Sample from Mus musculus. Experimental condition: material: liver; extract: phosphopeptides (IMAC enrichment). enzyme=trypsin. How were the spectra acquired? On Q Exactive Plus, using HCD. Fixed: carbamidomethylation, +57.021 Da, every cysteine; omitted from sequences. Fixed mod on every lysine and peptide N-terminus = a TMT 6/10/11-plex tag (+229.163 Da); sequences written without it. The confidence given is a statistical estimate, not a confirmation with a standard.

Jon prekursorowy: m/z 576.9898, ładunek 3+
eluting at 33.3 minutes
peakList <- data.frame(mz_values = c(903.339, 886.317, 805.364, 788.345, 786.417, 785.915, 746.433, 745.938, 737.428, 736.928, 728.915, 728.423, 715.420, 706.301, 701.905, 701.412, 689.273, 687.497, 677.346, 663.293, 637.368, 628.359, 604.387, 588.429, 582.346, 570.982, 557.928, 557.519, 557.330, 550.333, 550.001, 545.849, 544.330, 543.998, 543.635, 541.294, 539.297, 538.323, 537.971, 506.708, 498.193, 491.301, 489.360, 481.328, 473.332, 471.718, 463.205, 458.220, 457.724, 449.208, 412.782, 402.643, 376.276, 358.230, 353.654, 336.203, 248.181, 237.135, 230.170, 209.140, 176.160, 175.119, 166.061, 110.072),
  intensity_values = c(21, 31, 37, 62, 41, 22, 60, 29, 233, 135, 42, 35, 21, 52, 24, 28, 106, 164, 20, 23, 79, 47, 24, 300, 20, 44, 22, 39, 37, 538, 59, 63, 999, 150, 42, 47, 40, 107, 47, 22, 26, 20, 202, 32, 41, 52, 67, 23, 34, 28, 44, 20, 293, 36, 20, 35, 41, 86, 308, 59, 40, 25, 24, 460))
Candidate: QNS[+79.9663]EKLDK
Confidence in the match: high
Error: +2.8 ppm
Explained intensity: 33%
Backbone bonds with an ion: 6 of 7
Source protein: Dedicator of cytokinesis protein 7 (Dock7, Q8R1A4)
Neutral mass: 1727.948 Da
Order not shown by the fragments: N2-S3
Peak identities: 376.276 = y1+ | 491.301 = y2+ | 604.387 = y3+ | 481.328 = y4++ | 545.849 = y5++ | 358.230 = b1+ | 677.346 = b7++ | 541.294 = b3-H3PO4+ | 628.359 = b7-H3PO4++ | 544.330 = prec-H3PO4+++ | 570.982 = prec-H2O+++ | 715.420 = int(EKLD) | 230.170 = whole tag